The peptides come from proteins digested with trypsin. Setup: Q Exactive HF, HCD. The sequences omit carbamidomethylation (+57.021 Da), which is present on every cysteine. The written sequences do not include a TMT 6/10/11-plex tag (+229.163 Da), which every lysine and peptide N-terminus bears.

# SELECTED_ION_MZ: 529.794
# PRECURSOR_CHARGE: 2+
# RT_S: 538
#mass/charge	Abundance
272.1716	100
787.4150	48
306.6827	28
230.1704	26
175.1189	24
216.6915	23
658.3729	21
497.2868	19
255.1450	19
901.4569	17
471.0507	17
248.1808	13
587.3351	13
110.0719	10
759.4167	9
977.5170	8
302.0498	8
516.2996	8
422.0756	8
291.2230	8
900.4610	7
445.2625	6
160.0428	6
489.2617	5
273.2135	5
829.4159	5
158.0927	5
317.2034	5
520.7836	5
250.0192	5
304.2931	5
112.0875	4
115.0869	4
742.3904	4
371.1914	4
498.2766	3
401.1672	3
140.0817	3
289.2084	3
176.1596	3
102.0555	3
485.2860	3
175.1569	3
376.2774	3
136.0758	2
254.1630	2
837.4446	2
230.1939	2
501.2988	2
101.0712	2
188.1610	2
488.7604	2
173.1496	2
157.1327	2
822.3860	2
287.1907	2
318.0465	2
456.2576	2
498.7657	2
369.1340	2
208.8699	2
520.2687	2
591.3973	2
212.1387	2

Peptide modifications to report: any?
Negative.

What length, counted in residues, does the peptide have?
9 residues in total.

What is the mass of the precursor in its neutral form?
The expression (m/z − 1.00728) × 2 evaluates to 1057.573 Da.

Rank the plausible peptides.
SGAAAAEPR (prob. 0.99)

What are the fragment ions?
* 102.06 = Imm-E
* 112.09 = Imm-R-17
* 158.09 = y1-17
* 175.12 = y1
* 230.17 = intact tag
* 254.16 = y2-18
* 255.15 = y2-17
* 272.17 = y2
* 289.21 = a1
* 317.20 = b1
* 445.26 = b3
* 516.30 = b4
* 520.78 = prec-18(2+)
* 587.34 = b5
* 658.37 = b6
* 742.39 = y8
* 759.42 = a7
* 787.42 = b7

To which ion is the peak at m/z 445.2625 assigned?
m/z 445.2625 corresponds to b3, i.e. the first 3 residues (SGA), charge 1+.

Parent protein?
Coiled-coil domain containing 92B (Ccdc92b, A0A8I6AFF9), residues 192 to 200; number of other genes with the same peptide: 1.

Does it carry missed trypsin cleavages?
The peptide contains none.